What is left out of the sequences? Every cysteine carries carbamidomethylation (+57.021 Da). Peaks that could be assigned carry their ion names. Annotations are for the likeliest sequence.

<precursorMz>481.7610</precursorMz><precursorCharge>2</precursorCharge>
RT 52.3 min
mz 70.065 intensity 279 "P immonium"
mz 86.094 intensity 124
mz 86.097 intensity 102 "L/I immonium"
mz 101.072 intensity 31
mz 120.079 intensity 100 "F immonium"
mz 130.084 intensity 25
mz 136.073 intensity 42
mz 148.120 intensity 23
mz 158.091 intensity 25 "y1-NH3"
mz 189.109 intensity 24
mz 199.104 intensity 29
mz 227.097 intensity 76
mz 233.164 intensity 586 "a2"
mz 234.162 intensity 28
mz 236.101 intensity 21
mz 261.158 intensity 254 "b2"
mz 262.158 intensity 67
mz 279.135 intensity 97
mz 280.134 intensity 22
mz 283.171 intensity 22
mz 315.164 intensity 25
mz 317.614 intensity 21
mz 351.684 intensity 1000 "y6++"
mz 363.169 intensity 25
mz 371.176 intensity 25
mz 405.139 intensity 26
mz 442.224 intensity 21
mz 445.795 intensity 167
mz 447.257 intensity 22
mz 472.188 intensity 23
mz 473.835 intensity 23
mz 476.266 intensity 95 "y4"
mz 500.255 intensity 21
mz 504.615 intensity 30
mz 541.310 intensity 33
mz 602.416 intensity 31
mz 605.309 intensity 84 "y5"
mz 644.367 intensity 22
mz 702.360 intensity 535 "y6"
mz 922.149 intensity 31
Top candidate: FIPEMIGR
Reliability: 0.90
PTMs: none
Precursor error: +2.0 ppm
Share of listed intensity explained: 72%
Bonds covered: 3 of 7
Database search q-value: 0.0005
Protein: Small ribosomal subunit protein eS1 (L484_006165, W9QKG7)
Observed mass: 961.507 Da

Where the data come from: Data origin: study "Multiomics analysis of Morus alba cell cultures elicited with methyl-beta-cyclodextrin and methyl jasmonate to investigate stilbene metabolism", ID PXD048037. The sample was prepared from Morus alba. Conditions of this sample: material: suspension culture cells; extract: total protein, phenol extraction, tryptic digest; treatment: control (unelicited); time: 72 h. The peptides result from digestion with trypsin. Mass spectrometer: 6550 iFunnel Q-TOF LC/MS. Fragmentation method: CID.